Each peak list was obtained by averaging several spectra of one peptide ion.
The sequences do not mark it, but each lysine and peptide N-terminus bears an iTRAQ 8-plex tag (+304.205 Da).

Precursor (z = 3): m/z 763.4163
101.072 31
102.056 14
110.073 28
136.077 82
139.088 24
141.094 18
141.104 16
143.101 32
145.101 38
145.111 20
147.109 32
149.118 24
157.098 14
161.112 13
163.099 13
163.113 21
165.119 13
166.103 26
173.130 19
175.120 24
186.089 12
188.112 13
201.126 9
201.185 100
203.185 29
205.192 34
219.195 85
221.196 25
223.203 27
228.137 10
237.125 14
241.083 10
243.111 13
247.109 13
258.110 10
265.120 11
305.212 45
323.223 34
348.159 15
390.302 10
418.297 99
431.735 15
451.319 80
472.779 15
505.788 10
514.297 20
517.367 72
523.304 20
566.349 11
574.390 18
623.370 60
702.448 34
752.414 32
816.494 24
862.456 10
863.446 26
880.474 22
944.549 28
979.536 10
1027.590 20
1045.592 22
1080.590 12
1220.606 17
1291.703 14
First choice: LVGQNQTYTVQEGDK (prob. 99%)
Bonds covered: 14 of 14; Protein match: Probable L,D-transpeptidase YnhG (ynhG, P76193); Position in protein: 35-49; Taxon: Escherichia coli; Order not shown by the fragments: none
Identified fragments:
101.072 31 immonium Q
102.056 14 immonium E
110.073 28 n/a
136.077 82 immonium Y
139.088 24 n/a
141.094 18 n/a
141.104 16 n/a
143.101 32 n/a
145.101 38 n/a
145.111 20 n/a
147.109 32 n/a
149.118 24 n/a
157.098 14 int VG
161.112 13 n/a
163.099 13 n/a
163.113 21 n/a
165.119 13 n/a
166.103 26 n/a
173.130 19 int TV-CO
175.120 24 n/a
186.089 12 int GQ
188.112 13 n/a
201.126 9 int TV
201.185 100 n/a
203.185 29 n/a
205.192 34 n/a
219.195 85 n/a
221.196 25 n/a
223.203 27 n/a
228.137 10 int VQ
237.125 14 int TY-CO
241.083 10 n/a
243.111 13 int QN
247.109 13 int TY-H2O
258.110 10 int QE
265.120 11 int TY
305.212 45 tag ion
323.223 34 n/a
348.159 15 n/a
390.302 10 a1
418.297 99 b1
431.735 15 y5-H2O^2
451.319 80 y1
472.779 15 n/a
505.788 10 n/a
514.297 20 n/a
517.367 72 b2
523.304 20 n/a
566.349 11 y2
574.390 18 b3
623.370 60 y3
702.448 34 b4
752.414 32 y4
816.494 24 b5
862.456 10 y5-H2O
863.446 26 y5-NH3
880.474 22 y5
944.549 28 b6
979.536 10 y6
1027.590 20 b7-H2O
1045.592 22 b7
1080.590 12 y7
1220.606 17 n/a
1291.703 14 b9-H2O

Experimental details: Biological source: Escherichia coli. Precursor fragmentation: HCD.